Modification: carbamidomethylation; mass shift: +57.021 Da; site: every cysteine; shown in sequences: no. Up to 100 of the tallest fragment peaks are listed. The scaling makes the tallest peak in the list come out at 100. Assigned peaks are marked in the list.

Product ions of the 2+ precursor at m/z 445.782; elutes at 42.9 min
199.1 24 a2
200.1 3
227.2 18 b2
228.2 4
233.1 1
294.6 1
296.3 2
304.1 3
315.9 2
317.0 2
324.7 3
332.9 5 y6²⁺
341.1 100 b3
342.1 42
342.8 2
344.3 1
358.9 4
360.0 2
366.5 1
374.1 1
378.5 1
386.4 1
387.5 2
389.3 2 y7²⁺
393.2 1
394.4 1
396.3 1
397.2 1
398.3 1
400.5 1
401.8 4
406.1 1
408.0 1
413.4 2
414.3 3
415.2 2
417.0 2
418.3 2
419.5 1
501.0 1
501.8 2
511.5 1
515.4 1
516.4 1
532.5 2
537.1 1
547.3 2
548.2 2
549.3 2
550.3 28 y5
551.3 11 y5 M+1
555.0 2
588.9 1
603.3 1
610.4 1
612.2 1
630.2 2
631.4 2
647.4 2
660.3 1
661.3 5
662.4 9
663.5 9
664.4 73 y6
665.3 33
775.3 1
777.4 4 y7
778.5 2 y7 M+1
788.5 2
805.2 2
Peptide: LLNPNIAK[Label:13C(6)15N(2)] (prob. 0.90)
Mods: a heavy SILAC label on K8
Monoisotopic mass: 889.5477 Da
Bond coverage: 3 of 7
Measured neutral mass: 889.549 Da
Residues whose order the peaks leave open: P4-K8

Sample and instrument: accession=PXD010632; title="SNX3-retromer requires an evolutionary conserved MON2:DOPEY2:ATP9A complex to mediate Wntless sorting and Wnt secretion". Species of origin: Homo sapiens. Sample conditions: strain: RPE-1; material: cell lysate; extract: GFP nanotrap immunoprecipitation; silac channels: GFP (light), GFP-SNX3 (medium), GFP-SNX12 (heavy). Proteins were cut into peptides with trypsin. Spectra were acquired by CID fragmentation; the instrument was LTQ Orbitrap Velos. Fragment m/z values are accurate only to about 0.5.